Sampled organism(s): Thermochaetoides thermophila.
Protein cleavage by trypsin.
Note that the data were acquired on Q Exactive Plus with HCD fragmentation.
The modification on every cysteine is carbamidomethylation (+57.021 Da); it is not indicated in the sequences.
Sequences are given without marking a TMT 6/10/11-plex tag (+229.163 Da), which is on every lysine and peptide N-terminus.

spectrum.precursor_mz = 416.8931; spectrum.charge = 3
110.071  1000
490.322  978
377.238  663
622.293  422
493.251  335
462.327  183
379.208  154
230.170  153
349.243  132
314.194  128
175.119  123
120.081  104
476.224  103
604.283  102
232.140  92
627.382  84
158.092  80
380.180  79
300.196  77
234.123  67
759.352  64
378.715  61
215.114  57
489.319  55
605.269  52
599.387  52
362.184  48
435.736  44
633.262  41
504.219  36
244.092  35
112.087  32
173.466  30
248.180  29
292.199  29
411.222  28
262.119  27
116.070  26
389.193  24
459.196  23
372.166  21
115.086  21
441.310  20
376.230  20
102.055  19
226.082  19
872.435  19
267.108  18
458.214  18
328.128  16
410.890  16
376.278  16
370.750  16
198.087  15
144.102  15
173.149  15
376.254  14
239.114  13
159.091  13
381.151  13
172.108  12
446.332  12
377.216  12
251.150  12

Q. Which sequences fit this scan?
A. FLHENFGR
How sure: confident, 99%

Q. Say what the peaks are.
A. imm(E) = 102.06; imm(H) = 110.07; imm(R-NH3) = 112.09; imm(F) = 120.08; y1-NH3 = 158.09; y1 = 175.12; y2-NH3 = 215.11; internal-EN-H2O = 226.08; whole tag = 230.17; y2 = 232.14; internal-NF-CO = 234.12; internal-HE-CO = 239.11; internal-EN = 244.09; internal-LH = 251.15; internal-NF = 262.12; internal-HE = 267.11; b3^2 = 314.19; a1 = 349.24; y3-NH3 = 362.18; b1 = 377.24; b4^2 = 378.72; y3 = 379.21; y6^2 = 380.18; internal-HEN = 381.15; prec-H2O^3 = 410.89; prec-NH3^3 = 411.22; b5^2 = 435.74; a2 = 462.33; y4-NH3 = 476.22; b2 = 490.32; y4 = 493.25; a3 = 599.39; y5-H2O = 604.28; y5-NH3 = 605.27; y5 = 622.29; b3 = 627.38; y6 = 759.35; y7 = 872.44

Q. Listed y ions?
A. y1, y2, y3, y4, y5, y6 and y7.